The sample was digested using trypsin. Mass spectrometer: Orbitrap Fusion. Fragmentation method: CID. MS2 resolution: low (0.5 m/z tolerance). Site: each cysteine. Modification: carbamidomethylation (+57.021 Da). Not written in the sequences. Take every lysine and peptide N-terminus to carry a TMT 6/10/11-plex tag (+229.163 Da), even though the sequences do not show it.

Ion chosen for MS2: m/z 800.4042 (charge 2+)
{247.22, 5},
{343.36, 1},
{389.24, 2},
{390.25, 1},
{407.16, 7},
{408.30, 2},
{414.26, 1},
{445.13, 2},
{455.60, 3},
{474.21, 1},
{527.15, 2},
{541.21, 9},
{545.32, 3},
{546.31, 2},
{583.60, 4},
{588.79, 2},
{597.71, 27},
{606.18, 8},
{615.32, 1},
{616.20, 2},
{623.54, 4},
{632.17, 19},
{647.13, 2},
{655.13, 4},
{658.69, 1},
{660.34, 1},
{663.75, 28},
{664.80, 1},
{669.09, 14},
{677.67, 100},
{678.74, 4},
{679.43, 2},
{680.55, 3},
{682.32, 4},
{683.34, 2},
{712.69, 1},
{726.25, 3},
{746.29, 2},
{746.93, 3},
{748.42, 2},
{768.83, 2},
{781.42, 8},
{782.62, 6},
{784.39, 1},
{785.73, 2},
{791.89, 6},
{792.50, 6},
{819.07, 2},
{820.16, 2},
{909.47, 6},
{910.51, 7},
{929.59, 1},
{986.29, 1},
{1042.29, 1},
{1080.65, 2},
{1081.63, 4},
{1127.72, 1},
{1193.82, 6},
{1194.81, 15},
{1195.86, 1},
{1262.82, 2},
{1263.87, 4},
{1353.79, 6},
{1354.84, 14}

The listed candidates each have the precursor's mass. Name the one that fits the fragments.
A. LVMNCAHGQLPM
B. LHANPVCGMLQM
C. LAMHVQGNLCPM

Which one? C, LAMHVQGNLCPM. b and y ions with a match: 7 for A, 2 for B and 17 for C.

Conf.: secure
Fragment assignments:
247.22: y(2)
407.16: y(3)
545.32: b(3)
682.32: b(4)
781.42: b(5)
909.47: b(6)
1080.65: b(8)
541.21: b(8)²⁺
1193.82: b(9)
597.71: b(9)²⁺
1353.79: b(10)
677.67: b(10)²⁺
389.24: y(3)-H2O
408.30: y(3) 13C